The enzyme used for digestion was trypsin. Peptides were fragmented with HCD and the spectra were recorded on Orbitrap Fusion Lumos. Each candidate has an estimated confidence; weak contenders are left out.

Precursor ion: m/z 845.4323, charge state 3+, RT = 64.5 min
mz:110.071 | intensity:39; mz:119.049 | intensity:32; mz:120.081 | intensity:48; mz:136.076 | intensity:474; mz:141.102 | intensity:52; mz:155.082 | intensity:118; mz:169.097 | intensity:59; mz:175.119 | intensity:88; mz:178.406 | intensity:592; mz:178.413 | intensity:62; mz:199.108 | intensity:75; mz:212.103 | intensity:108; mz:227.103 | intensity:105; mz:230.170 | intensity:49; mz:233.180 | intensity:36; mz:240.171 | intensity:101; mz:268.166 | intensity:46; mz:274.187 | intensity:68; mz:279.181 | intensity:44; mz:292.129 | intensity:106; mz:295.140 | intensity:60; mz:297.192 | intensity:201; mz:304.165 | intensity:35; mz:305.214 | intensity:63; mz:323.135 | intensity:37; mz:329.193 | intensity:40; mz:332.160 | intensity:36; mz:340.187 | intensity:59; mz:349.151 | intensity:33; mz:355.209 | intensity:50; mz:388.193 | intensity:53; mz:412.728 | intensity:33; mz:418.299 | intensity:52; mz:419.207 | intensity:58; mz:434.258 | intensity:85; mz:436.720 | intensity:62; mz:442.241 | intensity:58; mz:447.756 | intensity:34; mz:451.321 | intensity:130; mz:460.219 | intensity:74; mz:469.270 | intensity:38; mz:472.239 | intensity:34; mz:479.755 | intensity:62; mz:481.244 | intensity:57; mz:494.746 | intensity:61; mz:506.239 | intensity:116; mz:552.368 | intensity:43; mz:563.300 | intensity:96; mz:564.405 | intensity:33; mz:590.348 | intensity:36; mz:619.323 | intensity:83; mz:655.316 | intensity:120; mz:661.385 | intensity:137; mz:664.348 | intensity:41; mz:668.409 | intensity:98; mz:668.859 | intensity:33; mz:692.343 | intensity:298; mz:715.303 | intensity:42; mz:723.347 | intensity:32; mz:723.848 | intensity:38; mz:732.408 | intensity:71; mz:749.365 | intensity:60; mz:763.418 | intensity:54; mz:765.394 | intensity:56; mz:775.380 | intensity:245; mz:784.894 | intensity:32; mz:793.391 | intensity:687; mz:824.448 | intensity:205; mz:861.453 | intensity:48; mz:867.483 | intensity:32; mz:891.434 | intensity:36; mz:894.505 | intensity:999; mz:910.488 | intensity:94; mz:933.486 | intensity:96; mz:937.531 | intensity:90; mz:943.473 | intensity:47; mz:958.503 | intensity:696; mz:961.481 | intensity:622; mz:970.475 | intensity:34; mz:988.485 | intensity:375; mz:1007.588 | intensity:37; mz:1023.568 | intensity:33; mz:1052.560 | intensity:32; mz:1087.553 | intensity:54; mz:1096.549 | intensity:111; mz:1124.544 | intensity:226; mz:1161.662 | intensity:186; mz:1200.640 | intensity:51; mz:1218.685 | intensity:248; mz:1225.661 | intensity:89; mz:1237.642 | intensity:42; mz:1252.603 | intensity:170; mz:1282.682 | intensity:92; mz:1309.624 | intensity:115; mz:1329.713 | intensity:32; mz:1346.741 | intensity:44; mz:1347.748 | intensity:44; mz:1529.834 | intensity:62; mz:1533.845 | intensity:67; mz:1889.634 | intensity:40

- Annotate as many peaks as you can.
  imm Y 136.076
y1 175.119
int GPG 212.103
int PGI 268.166
cleaved tag 305.214
int PAY 332.160
int IPE 340.187
int YQG 349.151
y3-CH4SO 355.209
y3 419.207
b1 434.258
y4-CH4SO 442.241
y8-CH4SO²⁺ 447.756
int PAYQ 460.219
y8²⁺ 479.755
y4 506.239
b2 563.300
y5 619.323
a3 664.348
y6-CH4SO 668.409
b3 692.343
y6 732.408
a4 765.394
b4-H2O 775.380
b4 793.391
y7 861.453
y8-CH4SO 894.505
a6 933.486
b6-H2O 943.473
y8 958.503
b6 961.481
y9-CH4SO 1007.588
a7 1096.549
b7 1124.544
y11-CH4SO 1161.662
y12-CH4SO 1218.685
y11 1225.661
b8 1252.603
y12 1282.682
b9 1309.624
y13-CH4SO 1346.741
y13-CH4SO isotope 1347.748

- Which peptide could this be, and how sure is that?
  1) (+304.21)-EEETPAYQGPGIPELLSPM(+15.99)R	0.99
Further peaks fit a co-eluting peptide: (+304.21)-GEVAYIDGQVLVPPGYGQDVR [z=3] - y2 274.187, b3 590.348, b4 661.385, b5 824.448, y8 891.434, b6 937.531, y9 988.485, b7 1052.560, y10 1087.553, y11 1200.640, b9 1237.642